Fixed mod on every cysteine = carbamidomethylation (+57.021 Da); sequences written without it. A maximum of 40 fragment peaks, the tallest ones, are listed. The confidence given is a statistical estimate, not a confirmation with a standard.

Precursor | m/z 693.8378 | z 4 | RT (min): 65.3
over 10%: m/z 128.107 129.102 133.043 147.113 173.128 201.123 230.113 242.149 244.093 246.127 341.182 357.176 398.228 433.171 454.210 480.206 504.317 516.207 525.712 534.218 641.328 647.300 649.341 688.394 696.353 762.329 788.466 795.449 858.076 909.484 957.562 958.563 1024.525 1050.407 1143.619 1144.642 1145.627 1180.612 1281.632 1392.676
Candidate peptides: {"VTPN(+0.98)GYTLDQCIQTGVDNPGHPFIK": 0.75, "VTPNGYTLDQ(+0.98)CIQTGVDNPGHPFIK": 0.10, "VTPNGYTLDQCIQ(+0.98)TGVDNPGHPFIK": 0.05}
Source protein: Creatine kinase S-type, mitochondrial (CKMT2, P17540) | Position in protein: 80-104
Ions assigned (top candidate): {"y1-18": 129.102, "imm(C(cam))": 133.043, "y1": 147.113, "a2": 173.128, "b2": 201.123, "int. QT": 230.113, "int. IQ": 242.149, "int. DQ": 244.093, "int. LDQ": 357.176, "y7^2": 398.228, "int. PN(+0.98)GY": 433.171, "y4": 504.317, "int. PN(+0.98)GYT": 534.218, "y12^2": 641.328, "int. PN(+0.98)GYTL": 647.300, "int. PGHPFI": 649.341, "y13-18^2": 696.353, "y7": 795.449, "y23^3": 858.076, "y8": 909.484, "y9": 1024.525, "y11": 1180.612, "y13-17": 1392.676}

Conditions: The sample was taken from Homo sapiens. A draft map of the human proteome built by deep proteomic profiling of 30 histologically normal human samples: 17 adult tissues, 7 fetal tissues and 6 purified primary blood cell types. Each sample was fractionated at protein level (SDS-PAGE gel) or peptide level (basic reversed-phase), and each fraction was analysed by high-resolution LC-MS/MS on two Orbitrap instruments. Recorded for this sample: clinical group: histologically normal; time: adult; material: heart; extract: SDS-PAGE gel protein fractionation; method: gel fractionation, LTQ Orbitrap Elite; fraction: 14. Proteins were proteolysed with trypsin. Spectra were acquired by HCD fragmentation.